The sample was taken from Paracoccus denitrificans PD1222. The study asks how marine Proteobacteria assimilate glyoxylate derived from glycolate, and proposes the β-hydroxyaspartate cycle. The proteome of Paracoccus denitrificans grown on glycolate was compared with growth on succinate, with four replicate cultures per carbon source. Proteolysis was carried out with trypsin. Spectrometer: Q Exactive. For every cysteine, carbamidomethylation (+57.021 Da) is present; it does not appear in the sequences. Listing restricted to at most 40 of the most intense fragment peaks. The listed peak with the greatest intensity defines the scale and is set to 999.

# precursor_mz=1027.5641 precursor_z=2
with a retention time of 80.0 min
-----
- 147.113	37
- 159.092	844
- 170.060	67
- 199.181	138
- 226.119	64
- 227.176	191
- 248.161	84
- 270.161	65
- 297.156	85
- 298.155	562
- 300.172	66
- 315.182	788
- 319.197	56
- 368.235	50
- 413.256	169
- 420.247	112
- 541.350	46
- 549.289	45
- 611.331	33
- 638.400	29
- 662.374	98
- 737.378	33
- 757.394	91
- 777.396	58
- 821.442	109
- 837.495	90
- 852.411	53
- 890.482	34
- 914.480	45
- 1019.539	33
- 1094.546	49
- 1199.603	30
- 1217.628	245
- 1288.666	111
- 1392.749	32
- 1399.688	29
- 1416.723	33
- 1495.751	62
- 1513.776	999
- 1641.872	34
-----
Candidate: LIWKPQAPTEIDLETATK
Probability: 0.99
Error: +2.0 ppm | Explained intensity: 82% | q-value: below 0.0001 | Protein match: Probable transcriptional regulatory protein Pden_1905 (Pden_1905, A1B3A6) | Protein's organism: Paracoccus denitrificans | Stretches of unproven order: P8-E10
Peaks accounted for:
-----
- 147.113	37 <y1>
- 159.092	844 <immonium W>
- 170.060	67 <n/a>
- 199.181	138 <a2>
- 226.119	64 <internal PQ>
- 227.176	191 <b2>
- 248.161	84 <y2>
- 270.161	65 <n/a>
- 297.156	85 <internal PQA>
- 298.155	562 <n/a>
- 300.172	66 <internal IW>
- 315.182	788 <internal WK>
- 319.197	56 <y3>
- 368.235	50 <n/a>
- 413.256	169 <b3>
- 420.247	112 <y4>
- 541.350	46 <b4>
- 549.289	45 <y5>
- 611.331	33 <n/a>
- 638.400	29 <b5>
- 662.374	98 <y6>
- 737.378	33 <n/a>
- 757.394	91 <y14 2+>
- 777.396	58 <y7>
- 821.442	109 <y15 2+>
- 837.495	90 <b7>
- 852.411	53 <n/a>
- 890.482	34 <y8>
- 914.480	45 <y16 2+>
- 1019.539	33 <n/a>
- 1094.546	49 <n/a>
- 1199.603	30 <n/a>
- 1217.628	245 <y11>
- 1288.666	111 <y12>
- 1392.749	32 <b12>
- 1399.688	29 <y13-NH3>
- 1416.723	33 <y13>
- 1495.751	62 <n/a>
- 1513.776	999 <y14>
- 1641.872	34 <y15>
-----